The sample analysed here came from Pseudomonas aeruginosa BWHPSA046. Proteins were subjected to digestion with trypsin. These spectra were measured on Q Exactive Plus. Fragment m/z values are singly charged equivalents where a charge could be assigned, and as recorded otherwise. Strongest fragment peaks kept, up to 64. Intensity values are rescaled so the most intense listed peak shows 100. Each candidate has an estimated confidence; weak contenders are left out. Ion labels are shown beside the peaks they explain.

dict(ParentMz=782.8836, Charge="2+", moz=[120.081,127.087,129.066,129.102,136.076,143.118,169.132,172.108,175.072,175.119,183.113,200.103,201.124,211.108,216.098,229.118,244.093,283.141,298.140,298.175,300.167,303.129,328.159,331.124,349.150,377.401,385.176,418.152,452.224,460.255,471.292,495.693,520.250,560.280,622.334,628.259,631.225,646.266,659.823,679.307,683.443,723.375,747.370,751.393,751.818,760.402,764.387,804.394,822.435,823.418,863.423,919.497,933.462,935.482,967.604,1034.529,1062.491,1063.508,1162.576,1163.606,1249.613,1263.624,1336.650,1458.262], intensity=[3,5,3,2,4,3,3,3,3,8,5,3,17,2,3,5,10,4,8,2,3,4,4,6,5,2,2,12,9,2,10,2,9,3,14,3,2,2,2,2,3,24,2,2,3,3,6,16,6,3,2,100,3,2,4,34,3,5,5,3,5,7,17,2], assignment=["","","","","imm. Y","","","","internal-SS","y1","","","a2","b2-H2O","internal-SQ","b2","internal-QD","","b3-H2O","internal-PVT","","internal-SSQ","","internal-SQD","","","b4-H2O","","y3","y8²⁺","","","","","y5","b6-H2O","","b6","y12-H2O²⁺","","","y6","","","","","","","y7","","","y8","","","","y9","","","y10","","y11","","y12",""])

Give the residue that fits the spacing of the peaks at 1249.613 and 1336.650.
Observed difference: 87.037. Matching residue: serine (S). Residue mass: 87.032.

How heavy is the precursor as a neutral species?
Neutral mass = 2 × (m/z − 1.00728) = 1563.753 Da.

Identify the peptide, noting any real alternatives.
EVSSQDPVTGLYNR (very high)

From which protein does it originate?
Cyclic di-GMP phosphodiesterase YfgF (yfgF_1, A0A077T313), residues 265 to 278 (not unique: other genes encoding it, 4).

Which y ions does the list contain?
y1, y3, y5, y6, y7, y8, y9, y10, y11 and y12.